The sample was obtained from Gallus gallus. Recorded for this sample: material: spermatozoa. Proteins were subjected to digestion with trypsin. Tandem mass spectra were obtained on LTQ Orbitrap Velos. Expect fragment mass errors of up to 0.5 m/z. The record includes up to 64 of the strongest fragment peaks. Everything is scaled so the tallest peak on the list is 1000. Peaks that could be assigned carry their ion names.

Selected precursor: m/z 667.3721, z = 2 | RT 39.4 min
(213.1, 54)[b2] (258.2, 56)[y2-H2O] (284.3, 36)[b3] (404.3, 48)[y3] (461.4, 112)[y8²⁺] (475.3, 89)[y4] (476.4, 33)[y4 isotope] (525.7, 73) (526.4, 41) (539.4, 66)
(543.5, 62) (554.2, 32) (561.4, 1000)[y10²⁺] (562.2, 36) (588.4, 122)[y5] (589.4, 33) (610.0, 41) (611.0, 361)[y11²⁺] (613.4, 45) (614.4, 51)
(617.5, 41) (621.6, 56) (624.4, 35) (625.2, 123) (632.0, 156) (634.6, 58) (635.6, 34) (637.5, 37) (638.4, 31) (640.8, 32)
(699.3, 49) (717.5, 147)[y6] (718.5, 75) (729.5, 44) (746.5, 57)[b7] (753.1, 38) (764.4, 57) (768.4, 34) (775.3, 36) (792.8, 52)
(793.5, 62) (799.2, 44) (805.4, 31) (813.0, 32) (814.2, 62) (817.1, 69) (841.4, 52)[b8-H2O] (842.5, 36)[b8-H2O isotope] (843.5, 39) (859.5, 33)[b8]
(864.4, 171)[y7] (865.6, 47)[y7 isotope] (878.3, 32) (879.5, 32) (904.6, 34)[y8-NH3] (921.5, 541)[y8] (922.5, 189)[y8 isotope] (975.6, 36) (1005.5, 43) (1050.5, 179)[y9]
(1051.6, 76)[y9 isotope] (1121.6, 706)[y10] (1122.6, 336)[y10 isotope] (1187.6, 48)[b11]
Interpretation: IVAEGFEIAKEK
Conf.: 99%
Modified residues: none
Chemical formula: C61H100N14O19
Error: +0.5 ppm
Precursor neutral mass: 1332.730 Da
Order taken from the database: K10-E11